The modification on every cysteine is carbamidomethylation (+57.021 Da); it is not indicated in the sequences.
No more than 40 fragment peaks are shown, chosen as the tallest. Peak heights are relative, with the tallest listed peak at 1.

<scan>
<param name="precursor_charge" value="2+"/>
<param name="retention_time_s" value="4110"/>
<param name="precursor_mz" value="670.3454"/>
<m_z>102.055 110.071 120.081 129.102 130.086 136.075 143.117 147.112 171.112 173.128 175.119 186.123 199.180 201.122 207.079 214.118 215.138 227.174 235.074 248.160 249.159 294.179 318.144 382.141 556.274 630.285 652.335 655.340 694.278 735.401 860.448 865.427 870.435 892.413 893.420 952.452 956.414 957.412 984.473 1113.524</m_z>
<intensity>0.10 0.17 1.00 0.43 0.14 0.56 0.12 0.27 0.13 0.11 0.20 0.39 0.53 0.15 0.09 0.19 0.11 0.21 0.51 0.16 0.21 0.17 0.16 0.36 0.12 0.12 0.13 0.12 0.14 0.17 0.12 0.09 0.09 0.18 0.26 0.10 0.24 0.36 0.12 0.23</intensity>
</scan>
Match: ILENSQVFDFK
Reliability: firm, 99%
Precursor mass error: -4.3 ppm
Matched intensity: 39%
Bond coverage: 7 of 10
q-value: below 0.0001
From protein: NADP-dependent oxidoreductase domain-containing protein (A0A7M6UVA9)
Species: Nasonia vitripennis
Assignments:
- immonium E, 102.06
- immonium F, 120.08
- y1-H2O, 129.10
- y1-NH3, 130.09
- y1, 147.11
- a2, 199.18
- b2, 227.17
- y2, 294.18
- y4, 556.27
- y5, 655.34
- y7, 870.44
- y8, 984.47
- y9, 1113.52

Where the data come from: Material from Nasonia vitripennis was analysed. Proteolysis: trypsin. Instrument used: Q Exactive HF.